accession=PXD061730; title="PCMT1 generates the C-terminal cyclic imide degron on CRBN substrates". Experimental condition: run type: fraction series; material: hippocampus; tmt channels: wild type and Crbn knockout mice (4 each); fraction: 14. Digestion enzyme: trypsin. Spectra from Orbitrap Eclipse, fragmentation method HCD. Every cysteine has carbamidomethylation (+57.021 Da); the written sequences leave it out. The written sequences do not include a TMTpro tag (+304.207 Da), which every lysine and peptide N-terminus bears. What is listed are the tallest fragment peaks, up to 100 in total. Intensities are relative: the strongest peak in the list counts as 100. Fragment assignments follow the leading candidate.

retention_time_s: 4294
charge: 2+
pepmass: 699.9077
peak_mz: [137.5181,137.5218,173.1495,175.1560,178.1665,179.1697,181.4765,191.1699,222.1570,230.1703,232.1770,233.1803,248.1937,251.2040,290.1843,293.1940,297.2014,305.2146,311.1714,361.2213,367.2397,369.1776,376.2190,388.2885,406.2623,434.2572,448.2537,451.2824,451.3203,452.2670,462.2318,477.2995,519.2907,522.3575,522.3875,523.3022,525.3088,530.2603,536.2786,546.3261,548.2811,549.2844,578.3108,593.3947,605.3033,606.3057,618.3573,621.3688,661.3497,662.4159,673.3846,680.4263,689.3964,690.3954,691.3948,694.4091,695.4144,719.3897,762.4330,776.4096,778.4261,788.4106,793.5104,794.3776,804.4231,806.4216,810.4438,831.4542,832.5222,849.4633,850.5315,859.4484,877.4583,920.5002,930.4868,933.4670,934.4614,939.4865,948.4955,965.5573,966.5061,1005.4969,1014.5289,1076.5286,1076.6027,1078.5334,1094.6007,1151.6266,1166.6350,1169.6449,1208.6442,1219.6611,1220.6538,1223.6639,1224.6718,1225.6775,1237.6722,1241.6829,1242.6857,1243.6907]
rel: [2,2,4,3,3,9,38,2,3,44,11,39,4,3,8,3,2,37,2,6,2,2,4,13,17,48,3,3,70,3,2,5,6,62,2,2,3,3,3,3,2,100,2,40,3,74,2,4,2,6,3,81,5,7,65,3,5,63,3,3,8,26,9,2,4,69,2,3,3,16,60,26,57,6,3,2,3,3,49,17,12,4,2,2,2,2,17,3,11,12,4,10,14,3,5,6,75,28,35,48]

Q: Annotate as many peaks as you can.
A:
549.2844 b2
680.4263 y4
606.3057 b3
451.3203 y1
806.4216 b5
691.3948 precursor-17^2
719.3897 b4
522.3575 y2
850.5315 y6
877.4583 b6
948.4955 b7
434.2572 b1
593.3947 y3
305.2146 whole tag
788.4106 b5-18
859.4484 b6-18
965.5573 y7
406.2623 a1
849.4633 a6
793.5104 y5
778.4261 a5
920.5002 a7
662.4159 y4-18
930.4868 b7-18
832.5222 y6-18
578.3108 a3

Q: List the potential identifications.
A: EDGISAAK
Confidence: 0.99
Also possible: none in contention

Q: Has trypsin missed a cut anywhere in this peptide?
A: No.

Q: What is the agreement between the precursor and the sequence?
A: Since the calculated m/z is 699.9078, the error works out to -0.2 ppm.